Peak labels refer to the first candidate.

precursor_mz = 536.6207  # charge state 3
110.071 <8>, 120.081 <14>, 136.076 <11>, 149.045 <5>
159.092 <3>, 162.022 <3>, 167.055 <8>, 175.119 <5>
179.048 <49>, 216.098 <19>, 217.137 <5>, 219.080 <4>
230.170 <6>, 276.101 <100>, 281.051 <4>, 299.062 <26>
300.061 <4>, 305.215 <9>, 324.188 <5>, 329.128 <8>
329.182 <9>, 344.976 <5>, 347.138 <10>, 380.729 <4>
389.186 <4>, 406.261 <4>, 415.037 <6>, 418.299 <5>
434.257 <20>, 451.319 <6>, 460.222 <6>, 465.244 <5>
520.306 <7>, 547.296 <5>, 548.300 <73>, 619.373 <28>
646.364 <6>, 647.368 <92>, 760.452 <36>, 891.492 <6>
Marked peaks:
- y1, 179.048
- internal SQ, 216.098
- internal MS, 219.080
- y2, 276.101
- intact tag, 305.215
- internal MSQ-H2O, 329.128
- internal SQI, 329.182
- internal MSQ, 347.138
- y3, 389.186
- a1, 406.261
- b1, 434.257
- internal IMSQ, 460.222
- a2, 520.306
- b2, 548.300
- a3, 619.373
- b3, 647.368
- b4, 760.452
- b5, 891.492
Leading candidate: [+304.2071]-ENVIMSQILPC[+57.0215], 0.99
PTMs: a TMTpro tag on the N-terminus and carbamidomethylation on C11 | Theoretical neutral mass: 1606.8383 Da | Source protein: Serine/threonine-protein phosphatase 2A 65 kDa regulatory subunit A alpha isoform (PPP2R1A, P30153) | Protein positions: 319-329 | Species: Homo sapiens | Measured neutral mass: 1606.840 Da | Termini: one end was not made by the enzyme | Residues whose order the peaks leave open: S6-I8

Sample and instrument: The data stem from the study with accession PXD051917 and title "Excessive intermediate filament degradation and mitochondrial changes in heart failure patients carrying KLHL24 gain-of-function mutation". The specimen is from Homo sapiens. Cleavage enzyme: trypsin. Mass spectrometer: Orbitrap Exploris 480. Fragmentation method: HCD.